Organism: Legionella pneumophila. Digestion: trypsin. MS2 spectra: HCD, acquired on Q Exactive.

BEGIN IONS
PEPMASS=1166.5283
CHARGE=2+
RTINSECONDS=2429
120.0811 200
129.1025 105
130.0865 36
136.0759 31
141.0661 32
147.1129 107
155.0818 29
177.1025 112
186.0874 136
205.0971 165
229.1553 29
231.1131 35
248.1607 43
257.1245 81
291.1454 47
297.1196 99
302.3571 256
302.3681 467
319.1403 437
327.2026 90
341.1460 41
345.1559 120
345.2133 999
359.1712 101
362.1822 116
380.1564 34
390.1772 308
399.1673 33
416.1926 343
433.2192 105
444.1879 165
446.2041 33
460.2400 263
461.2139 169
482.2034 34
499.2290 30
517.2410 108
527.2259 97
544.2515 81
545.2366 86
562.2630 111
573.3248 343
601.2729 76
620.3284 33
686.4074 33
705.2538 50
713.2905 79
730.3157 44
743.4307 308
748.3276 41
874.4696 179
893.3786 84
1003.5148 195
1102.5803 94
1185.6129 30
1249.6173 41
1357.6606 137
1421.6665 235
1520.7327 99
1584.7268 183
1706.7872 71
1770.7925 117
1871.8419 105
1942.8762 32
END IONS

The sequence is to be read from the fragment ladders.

The neutral mass of the precursor (m/z 1166.5283, 2+) is 2331.042 Da.

The y-ion series, read from the C-terminus, with a start of 19.018 (water plus a proton):
y1 147.1129: +128.0951 = K
y2 248.1607: +101.0478 = T
y3 345.2133: +97.0526 = P
y4 460.2400: +115.0267 = D
y5 573.3248: +113.0848 = L/I
y6 686.4074: +113.0826 = L/I
y7 743.4307: +57.0233 = G
y8 874.4696: +131.0389 = M
y9 1003.5148: +129.0452 = E
y10 1102.5803: +99.0655 = V
y11 1249.6173: +147.0370 = M(+15.99)
y13 1421.6665: +172.0492 = a mass that would fit D + G
y14 1584.7268: +163.0603 = Y
y ion 1770.7925: +186.0657 = a mass that would fit W, or A + D, or E + G
y ion 1871.8419: +101.0494 = T
y ion 1942.8762: +71.0343 = A
MH+ minus the last y ion: 389.17 = unidentified residues

b ions read from the N-terminal end; the starting point is a proton (1.007):
b2 205.0971: +204.0898 = a mass that would fit F + G
b3 319.1403: +114.0432 = N
b4 390.1772: +71.0369 = A
b5 461.2139: +71.0367 = A
b6 562.2630: +101.0491 = T
b ion 748.3276: +186.0646 = a mass that would fit W, or A + D, or E + G

That gives [204.0898]NAAT[186.0646]Y[172.0492]M(ox)VEMGLLDPTK; these steps do not settle the rest. L = Leu or Ile.

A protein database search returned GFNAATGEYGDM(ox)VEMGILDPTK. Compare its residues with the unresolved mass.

GF weighs 204.090, for the gap of 204.0898.
GE weighs 186.064, for the gap of 186.0646.
GD weighs 172.048, for the gap of 172.0492.
Whole peptide: calculated 2331.040 Da, measured 2331.042.

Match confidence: firm
Interpreted peaks:
m/z 120.08: immonium F
m/z 129.10: y1-18
m/z 130.09: y1-17
m/z 136.08: immonium Y
m/z 147.11: y1
m/z 177.10: a2
m/z 186.09: int NA
m/z 205.10: b2
m/z 248.16: y2
m/z 257.12: int NAA
m/z 291.15: a3
m/z 319.14: b3
m/z 327.20: y3-18
m/z 345.21: y3
m/z 362.18: a4
m/z 390.18: b4
m/z 433.22: a5
m/z 444.19: b5-17
m/z 460.24: y4
m/z 461.21: b5
m/z 544.25: b6-18
m/z 545.24: b6-17
m/z 562.26: b6
m/z 573.32: y5
m/z 601.27: b7-18
m/z 686.41: y6
m/z 730.32: b8-18
m/z 743.43: y7
m/z 748.33: b8
m/z 874.47: y8
m/z 893.38: b9-18
m/z 1003.51: y9
m/z 1102.58: y10
m/z 1185.61: y11-64
m/z 1249.62: y11
m/z 1357.66: y13-64
m/z 1421.67: y13
m/z 1520.73: y14-64
m/z 1584.73: y14
m/z 1706.79: y16-64
m/z 1770.79: y16
m/z 1871.84: y17
m/z 1942.88: y18